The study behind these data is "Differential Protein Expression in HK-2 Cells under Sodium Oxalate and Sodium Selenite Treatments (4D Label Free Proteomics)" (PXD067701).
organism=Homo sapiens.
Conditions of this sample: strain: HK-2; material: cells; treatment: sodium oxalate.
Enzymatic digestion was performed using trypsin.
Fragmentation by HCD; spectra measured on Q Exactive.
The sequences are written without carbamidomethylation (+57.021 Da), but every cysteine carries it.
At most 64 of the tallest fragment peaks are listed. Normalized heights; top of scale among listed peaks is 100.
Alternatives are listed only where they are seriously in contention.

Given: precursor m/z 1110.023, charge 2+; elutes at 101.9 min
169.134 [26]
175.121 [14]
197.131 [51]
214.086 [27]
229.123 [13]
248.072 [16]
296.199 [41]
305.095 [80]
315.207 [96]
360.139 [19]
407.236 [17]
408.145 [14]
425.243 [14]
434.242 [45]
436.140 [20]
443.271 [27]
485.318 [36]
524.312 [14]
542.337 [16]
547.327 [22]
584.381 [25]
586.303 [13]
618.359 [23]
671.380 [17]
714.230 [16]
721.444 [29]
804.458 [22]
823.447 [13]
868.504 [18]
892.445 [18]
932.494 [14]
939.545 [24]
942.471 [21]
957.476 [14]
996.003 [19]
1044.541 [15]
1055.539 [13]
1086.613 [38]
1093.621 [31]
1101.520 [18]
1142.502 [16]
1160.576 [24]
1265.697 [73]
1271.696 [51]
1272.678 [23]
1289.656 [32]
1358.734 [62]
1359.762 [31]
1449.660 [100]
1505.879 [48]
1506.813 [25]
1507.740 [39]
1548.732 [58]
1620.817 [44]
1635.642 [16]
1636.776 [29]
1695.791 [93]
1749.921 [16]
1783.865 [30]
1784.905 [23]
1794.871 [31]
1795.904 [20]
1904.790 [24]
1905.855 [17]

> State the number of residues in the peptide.
20 residues long.

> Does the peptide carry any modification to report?
No, there is none to report.

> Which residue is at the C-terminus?
It is lysine (K).

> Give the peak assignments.
315.207: y3, 485.318: y5, 584.381: y6, 721.444: y7, 868.504: y8, 939.545: y9, 1086.613: y10, 1271.696: y12, 1358.734: y13, 1620.817: y15, 1783.865: y16, 892.445: y16^2, 248.072: b2, 305.095: b3, 436.140: b4, 714.230: b6, 1635.642: b14, 1904.790: b17, 1101.520: prec-17^2

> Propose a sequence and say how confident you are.
SCGMYDFSGQFAFHVGLPAK - 0.99

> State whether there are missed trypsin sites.
None.

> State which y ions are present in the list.
y3, y5, y6, y7, y8, y9, y10, y12, y13, y15 and y16.

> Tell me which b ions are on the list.
b2, b3, b4, b6, b14 and b17.

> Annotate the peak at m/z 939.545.
m/z 939.545 is due to y9, that is, the last 9 residues (AFHVGLPAK), charge 1+.